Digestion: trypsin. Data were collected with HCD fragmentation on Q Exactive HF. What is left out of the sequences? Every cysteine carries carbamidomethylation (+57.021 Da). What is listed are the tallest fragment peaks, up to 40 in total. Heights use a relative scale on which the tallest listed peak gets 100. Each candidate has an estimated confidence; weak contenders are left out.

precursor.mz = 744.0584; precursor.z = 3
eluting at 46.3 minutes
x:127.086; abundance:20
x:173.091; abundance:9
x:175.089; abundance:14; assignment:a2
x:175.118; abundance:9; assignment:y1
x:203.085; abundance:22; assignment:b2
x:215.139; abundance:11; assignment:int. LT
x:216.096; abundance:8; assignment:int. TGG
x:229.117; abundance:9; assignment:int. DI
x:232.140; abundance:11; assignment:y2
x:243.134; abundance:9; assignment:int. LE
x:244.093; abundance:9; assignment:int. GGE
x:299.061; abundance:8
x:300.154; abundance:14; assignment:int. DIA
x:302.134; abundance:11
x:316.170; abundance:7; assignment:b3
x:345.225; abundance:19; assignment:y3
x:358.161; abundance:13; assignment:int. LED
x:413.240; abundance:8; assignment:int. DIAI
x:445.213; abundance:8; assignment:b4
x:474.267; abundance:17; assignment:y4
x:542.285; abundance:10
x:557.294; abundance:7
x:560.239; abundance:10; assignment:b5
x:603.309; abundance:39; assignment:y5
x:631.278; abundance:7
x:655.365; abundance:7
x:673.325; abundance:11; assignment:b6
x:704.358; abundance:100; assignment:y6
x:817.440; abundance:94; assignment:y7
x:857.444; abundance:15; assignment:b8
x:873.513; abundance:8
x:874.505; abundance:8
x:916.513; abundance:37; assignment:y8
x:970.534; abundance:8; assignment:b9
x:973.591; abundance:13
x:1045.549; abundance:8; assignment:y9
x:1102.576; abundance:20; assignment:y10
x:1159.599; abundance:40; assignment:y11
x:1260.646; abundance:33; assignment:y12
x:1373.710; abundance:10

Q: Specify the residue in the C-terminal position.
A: R = arginine.

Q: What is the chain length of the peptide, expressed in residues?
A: It contains 21 residues.

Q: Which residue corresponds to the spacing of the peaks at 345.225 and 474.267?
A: For a gap of 129.042, the match is glutamate (E), with residue mass 129.043.

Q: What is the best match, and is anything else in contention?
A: AMLEDIAILTGGEVITEELGR - 0.99

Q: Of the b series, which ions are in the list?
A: b2, b3, b4, b5, b6, b8 and b9.